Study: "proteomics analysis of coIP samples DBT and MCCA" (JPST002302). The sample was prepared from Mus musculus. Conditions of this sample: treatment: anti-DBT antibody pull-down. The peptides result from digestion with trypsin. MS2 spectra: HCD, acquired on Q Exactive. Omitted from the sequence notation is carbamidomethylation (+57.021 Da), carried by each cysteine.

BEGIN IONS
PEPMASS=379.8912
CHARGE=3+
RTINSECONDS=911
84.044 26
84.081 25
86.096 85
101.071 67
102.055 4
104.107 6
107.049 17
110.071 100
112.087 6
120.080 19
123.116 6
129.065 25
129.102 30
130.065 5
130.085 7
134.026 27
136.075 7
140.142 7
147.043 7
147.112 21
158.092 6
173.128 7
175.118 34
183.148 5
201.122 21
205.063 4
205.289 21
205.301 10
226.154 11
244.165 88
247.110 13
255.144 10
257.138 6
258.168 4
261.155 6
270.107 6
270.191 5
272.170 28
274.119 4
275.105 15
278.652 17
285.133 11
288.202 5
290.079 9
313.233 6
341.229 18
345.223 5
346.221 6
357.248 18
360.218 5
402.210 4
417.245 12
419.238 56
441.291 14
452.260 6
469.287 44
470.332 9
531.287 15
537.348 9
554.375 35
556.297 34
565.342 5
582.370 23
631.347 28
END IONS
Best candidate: RLAQIHFPR
Estimated probability: 99%
Runners-up: -
Modified residues: none | Formula: C52H84N18O11 | Neutral mass: 1136.652 Da | Order not fixed by the main ion series: R1-L2
Peak annotations: 84.04 [Imm-Q-17]; 86.10 [Imm-L/I]; 101.07 [Imm-Q]; 110.07 [Imm-H]; 112.09 [Imm-R-17]; 120.08 [Imm-F]; 158.09 [y1-17]; 175.12 [y1]; 255.14 [y2-17]; 257.14 [int. HF-28]; 270.19 [b2]; 272.17 [y2]; 278.65 [y4^2]; 285.13 [int. HF]; 313.23 [a3]; 341.23 [b3]; 360.22 [b6^2]; 402.21 [y3-17]; 419.24 [y3]; 441.29 [a4]; 452.26 [b4-17]; 469.29 [b4]; 554.38 [a5]; 556.30 [y4]; 565.34 [b5-17]; 582.37 [b5]